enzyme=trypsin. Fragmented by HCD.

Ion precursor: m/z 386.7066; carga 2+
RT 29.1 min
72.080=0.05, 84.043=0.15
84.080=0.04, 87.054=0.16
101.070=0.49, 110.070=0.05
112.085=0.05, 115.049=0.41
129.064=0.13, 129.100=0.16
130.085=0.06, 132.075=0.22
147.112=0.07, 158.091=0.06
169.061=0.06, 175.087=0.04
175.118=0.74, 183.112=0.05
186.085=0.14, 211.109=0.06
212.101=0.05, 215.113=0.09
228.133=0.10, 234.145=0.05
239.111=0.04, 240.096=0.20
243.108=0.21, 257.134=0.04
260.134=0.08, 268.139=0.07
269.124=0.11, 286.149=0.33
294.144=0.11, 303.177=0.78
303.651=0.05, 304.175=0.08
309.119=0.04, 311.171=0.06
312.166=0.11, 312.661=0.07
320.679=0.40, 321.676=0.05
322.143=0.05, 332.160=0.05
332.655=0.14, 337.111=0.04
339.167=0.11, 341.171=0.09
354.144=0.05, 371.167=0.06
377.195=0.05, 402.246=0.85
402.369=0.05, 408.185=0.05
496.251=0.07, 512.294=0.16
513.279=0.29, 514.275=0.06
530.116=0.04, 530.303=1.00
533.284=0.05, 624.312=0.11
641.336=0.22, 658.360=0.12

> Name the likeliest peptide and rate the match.
GGQQVQR, 95%

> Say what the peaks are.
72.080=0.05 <imm. V>, 84.043=0.15 <imm. Q-NH3>
84.080=0.04 <?>, 87.054=0.16 <a2>
101.070=0.49 <imm. Q>, 110.070=0.05 <?>
112.085=0.05 <imm. R-NH3>, 115.049=0.41 <b2>
129.064=0.13 <?>, 129.100=0.16 <?>
130.085=0.06 <?>, 132.075=0.22 <?>
147.112=0.07 <?>, 158.091=0.06 <y1-NH3>
169.061=0.06 <?>, 175.087=0.04 <?>
175.118=0.74 <y1>, 183.112=0.05 <?>
186.085=0.14 <GQ internal>, 211.109=0.06 <?>
212.101=0.05 <?>, 215.113=0.09 <a3>
228.133=0.10 <QV internal>, 234.145=0.05 <?>
239.111=0.04 <?>, 240.096=0.20 <?>
243.108=0.21 <b3>, 257.134=0.04 <?>
260.134=0.08 <?>, 268.139=0.07 <?>
269.124=0.11 <?>, 286.149=0.33 <y2-NH3>
294.144=0.11 <?>, 303.177=0.78 <y2>
303.651=0.05 <?>, 304.175=0.08 <?>
309.119=0.04 <?>, 311.171=0.06 <?>
312.166=0.11 <?>, 312.661=0.07 <?>
320.679=0.40 <?>, 321.676=0.05 <?>
322.143=0.05 <?>, 332.160=0.05 <?>
332.655=0.14 <?>, 337.111=0.04 <?>
339.167=0.11 <?>, 341.171=0.09 <?>
354.144=0.05 <?>, 371.167=0.06 <b4>
377.195=0.05 <?>, 402.246=0.85 <y3>
402.369=0.05 <?>, 408.185=0.05 <?>
496.251=0.07 <?>, 512.294=0.16 <y4-H2O>
513.279=0.29 <y4-NH3>, 514.275=0.06 <?>
530.116=0.04 <?>, 530.303=1.00 <y4>
533.284=0.05 <?>, 624.312=0.11 <?>
641.336=0.22 <y5-NH3>, 658.360=0.12 <y5>

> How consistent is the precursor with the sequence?
The computed m/z is 386.7067; the error is therefore -0.1 ppm.

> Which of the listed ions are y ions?
y1, y2, y3, y4 and y5.

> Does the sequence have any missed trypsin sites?
It has none.